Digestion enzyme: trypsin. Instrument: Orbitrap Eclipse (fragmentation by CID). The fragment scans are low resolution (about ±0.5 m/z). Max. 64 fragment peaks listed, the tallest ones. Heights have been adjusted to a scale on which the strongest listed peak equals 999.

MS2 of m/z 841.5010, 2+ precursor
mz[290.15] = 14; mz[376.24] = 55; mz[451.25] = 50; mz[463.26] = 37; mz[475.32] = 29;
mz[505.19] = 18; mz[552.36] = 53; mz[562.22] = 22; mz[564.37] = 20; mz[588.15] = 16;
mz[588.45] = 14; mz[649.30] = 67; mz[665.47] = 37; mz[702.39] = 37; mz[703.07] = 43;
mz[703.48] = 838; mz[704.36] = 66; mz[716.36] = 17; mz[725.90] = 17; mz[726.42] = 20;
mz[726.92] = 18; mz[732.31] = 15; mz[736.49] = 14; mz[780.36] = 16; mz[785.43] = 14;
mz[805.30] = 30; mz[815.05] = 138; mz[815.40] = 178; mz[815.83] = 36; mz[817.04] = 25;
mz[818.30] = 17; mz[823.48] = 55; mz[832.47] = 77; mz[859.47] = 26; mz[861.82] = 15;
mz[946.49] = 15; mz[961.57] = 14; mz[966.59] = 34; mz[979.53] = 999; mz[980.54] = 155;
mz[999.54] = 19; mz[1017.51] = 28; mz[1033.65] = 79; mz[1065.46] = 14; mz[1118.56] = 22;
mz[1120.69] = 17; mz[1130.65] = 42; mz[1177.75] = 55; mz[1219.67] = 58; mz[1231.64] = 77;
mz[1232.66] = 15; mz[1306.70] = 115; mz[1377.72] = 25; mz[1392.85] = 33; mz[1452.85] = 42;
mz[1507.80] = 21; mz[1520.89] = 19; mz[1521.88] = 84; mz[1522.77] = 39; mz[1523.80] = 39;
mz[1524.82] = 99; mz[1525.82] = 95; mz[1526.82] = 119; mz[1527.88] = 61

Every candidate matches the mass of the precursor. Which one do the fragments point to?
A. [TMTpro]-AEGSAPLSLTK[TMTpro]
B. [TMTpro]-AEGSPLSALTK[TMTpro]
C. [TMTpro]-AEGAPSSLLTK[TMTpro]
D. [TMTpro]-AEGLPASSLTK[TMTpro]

[TMTpro]-AEGSPLSALTK[TMTpro], listed as B.

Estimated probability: 99%
Matched peaks: 1306.70 y10 | 1033.65 y7 | 832.47 parent-H2O^2 | 1231.64 b10 | 649.30 b4 | 1177.75 y9 | 376.24 b1 | 823.48 y5 | 552.36 y2 | 451.25 y1 | 1130.65 b9 | 665.47 y3 | 1017.51 b8 | 859.47 b6 | 562.22 b3 | 999.54 b8-H2O | 1232.66 b10 13C | 946.49 b7 | 736.49 y4